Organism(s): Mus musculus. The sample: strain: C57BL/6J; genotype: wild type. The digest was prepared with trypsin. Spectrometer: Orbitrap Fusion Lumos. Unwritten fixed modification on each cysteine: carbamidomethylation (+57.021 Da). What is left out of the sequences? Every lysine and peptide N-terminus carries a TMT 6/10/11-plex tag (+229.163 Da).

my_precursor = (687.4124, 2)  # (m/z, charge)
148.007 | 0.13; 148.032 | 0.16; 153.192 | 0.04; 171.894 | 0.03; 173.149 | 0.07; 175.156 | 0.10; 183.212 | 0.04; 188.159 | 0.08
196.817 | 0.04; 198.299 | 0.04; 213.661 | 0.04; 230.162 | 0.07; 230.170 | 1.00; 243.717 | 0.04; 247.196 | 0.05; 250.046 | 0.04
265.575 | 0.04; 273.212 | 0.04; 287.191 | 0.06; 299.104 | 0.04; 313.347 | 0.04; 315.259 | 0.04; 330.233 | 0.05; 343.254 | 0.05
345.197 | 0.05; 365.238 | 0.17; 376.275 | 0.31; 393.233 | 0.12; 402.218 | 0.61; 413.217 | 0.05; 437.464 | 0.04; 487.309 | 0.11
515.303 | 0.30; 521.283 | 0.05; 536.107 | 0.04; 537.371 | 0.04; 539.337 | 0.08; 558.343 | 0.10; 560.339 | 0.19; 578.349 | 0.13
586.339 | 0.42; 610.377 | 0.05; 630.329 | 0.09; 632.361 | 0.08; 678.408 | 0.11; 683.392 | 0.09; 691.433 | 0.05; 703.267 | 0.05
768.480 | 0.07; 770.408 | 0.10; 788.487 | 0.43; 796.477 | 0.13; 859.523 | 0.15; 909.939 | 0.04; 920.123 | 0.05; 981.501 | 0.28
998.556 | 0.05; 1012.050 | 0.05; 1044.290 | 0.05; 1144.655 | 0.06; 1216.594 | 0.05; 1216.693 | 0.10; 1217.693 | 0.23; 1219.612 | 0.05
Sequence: GDLAPLW[+15.9949]K
Reliability: 0.90
Also possible: none close
Modifications: oxidation on W7
Error: -1.3 ppm
Share of listed intensity explained: 58%
From protein: Regulator of nonsense transcripts 1 (Upf1, Q9EPU0)
Protein positions: 374-381
Species: Mus musculus
Stretches of unproven order: none
Peak annotations: 376.275 [y1], 578.349 [y2], 691.433 [y3], 788.487 [y4], 859.523 [y5], 287.191 [b1], 402.218 [b2], 515.303 [b3], 586.339 [b4], 683.392 [b5], 796.477 [b6], 998.556 [b7], 560.339 [y2-H2O], 487.309 [a3], 558.343 [a4], 768.480 [a6], 678.408 [p-H2O++], 413.217 [int. PLW[+15.9949]], 230.170 [tag ion]